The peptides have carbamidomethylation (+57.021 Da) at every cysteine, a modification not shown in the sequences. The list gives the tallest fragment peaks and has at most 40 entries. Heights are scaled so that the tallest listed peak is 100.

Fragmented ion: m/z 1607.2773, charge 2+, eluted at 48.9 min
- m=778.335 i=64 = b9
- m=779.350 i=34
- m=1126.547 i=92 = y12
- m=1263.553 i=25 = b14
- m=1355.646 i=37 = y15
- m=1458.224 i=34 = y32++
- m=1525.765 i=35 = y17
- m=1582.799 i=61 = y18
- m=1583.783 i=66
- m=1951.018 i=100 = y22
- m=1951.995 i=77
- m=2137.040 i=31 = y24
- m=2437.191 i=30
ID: GPSGPP[Oxidation]GPDGNKGEP[Oxidation]GVVGAVGTAGPSGPSGLP[Oxidation]GER (30%)
Observed mass: 3212.540 Da

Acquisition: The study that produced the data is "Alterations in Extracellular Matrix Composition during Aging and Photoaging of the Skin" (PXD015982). The biological source of the sample is Homo sapiens. Conditions of this sample: material: skin, forearm (sun-exposed); extract: insoluble ECM fraction (CNBr digest). Digestion was done with trypsin. Analysis was carried out on LTQ Orbitrap Velos.